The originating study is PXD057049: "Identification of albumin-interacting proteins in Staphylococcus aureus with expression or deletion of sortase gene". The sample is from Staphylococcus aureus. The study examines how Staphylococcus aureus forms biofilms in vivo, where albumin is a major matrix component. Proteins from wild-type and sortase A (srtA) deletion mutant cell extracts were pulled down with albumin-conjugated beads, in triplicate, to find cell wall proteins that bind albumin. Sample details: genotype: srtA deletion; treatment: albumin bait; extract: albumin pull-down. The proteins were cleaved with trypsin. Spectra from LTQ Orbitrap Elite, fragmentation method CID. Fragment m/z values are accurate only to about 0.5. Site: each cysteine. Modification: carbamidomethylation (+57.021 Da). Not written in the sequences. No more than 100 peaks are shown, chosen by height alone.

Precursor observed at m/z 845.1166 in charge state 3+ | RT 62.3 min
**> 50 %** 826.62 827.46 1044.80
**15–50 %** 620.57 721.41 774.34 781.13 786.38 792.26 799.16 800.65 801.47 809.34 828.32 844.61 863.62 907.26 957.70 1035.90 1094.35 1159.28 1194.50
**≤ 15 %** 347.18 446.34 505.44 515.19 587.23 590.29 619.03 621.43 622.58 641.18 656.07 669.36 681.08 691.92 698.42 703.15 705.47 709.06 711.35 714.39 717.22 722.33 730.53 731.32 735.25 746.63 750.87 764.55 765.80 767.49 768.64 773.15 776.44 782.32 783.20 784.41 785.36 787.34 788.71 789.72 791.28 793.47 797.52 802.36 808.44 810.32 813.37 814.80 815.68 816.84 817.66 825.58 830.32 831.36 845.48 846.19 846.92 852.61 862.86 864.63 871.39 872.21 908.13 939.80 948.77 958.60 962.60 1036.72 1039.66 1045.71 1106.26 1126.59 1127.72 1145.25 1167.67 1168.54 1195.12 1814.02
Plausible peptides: unassigned
Observed mass: 2532.328 Da